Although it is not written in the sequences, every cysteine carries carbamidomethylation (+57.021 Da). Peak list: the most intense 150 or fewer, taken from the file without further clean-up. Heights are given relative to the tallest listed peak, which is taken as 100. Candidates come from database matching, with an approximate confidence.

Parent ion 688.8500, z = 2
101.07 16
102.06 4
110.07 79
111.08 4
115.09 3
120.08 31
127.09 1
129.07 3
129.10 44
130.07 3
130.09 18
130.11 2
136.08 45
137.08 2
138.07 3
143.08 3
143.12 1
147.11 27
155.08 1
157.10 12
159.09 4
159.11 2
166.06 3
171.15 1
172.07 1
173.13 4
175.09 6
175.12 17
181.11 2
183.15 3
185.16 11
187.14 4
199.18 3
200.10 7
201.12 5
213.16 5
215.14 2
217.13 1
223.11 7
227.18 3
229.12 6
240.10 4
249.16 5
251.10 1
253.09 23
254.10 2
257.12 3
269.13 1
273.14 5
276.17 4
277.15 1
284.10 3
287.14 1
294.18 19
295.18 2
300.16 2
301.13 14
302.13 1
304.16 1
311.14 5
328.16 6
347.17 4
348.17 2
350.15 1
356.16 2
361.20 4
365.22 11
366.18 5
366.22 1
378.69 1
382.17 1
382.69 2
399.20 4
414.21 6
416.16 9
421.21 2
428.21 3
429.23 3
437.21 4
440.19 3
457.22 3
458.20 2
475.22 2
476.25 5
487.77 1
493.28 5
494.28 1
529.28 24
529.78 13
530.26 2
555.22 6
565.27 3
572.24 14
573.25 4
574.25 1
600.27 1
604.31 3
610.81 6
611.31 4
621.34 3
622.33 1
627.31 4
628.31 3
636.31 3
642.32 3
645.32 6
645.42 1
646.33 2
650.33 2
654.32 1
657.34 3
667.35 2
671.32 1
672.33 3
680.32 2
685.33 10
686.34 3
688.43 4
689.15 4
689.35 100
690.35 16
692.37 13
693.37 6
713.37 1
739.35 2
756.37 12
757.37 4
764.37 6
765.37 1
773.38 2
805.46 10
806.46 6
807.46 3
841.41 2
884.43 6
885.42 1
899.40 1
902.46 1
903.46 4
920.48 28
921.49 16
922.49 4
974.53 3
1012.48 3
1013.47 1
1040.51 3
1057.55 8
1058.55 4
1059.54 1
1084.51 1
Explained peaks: 147.11 = y1 | 294.18 = y2 | 365.22 = y3 | 493.28 = y4 | 621.34 = y5 | 692.37 = y6 | 805.46 = y7 | 920.48 = y8 | 1057.55 = y9 | 529.28 = y9^2+ | 610.81 = y10^2+ | 157.10 = b1 | 457.22 = b3 | 572.24 = b4 | 685.33 = b5 | 756.37 = b6 | 378.69 = b6^2+ | 884.43 = b7 | 1012.48 = b8 | 130.09 = y1-17 | 276.17 = y2-18 | 277.15 = y2-17 | 476.25 = y4-17 | 604.31 = y5-17 | 902.46 = y8-18 | 903.46 = y8-17 | 1040.51 = y9-17 | 129.10 = a1 | 429.23 = a3 | 657.34 = a5 | 200.10 = internal-AQ | 201.12 = internal-DI-28 | 229.12 = internal-DI | 253.09 = internal-HD | 257.12 = internal-QQ | 273.14 = internal-YH-28 | 300.16 = internal-DIA | 301.13 = internal-YH | 328.16 = internal-AQQ | 347.17 = internal-QAF | 366.18 = internal-HDI | 399.20 = internal-AQQA | 416.16 = internal-YHD | 428.21 = internal-DIAQ | 437.21 = internal-HDIA | 101.07 = imm. Q | 110.07 = imm. H | 120.08 = imm. F | 136.08 = imm. Y | 111.08 = imm. H iso1 | 130.11 = a1 iso1 | 137.08 = imm. Y iso1 | 254.10 = internal-HD iso1 | 295.18 = y2 iso1 | 302.13 = internal-YH iso1 | 366.22 = y3 iso1 | 494.28 = y4 iso1 | 611.31 = y10^2+ iso1 | 686.34 = b5 iso1 | 693.37 = y6 iso1 | 757.37 = b6 iso1 | 806.46 = y7 iso1 | 807.46 = y7 iso2 | 921.49 = y8 iso1 | 922.49 = y8 iso2 | 1058.55 = y9 iso1
ID: (carb)-LYHDIAQQAFK
Probability correct: 0.99
Modifications: carbamylation on the N-terminus; Formula: C63H93N17O18; Calculated monoisotopic mass: 1375.6884 Da; Matched intensity: 64%; Bonds covered: 10 of 10; From protein: Eukaryotic translation initiation factor 3 subunit A (EIF3A, Q14152); Protein positions: 173-183; Protein's organism: Homo sapiens; Precursor neutral mass: 1375.685 Da

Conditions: This sample is of Homo sapiens origin. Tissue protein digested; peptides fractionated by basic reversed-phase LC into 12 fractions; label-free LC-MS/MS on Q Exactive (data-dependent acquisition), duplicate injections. Conditions of this sample: material: lung tissue; clinical group: lung squamous cell carcinoma tumor; method: label-free LC-MS/MS, Q Exactive, basic reversed-phase fractionation; fraction: bRPLC fraction 01. Peptides were generated by digestion with trypsin. Fragmented by HCD.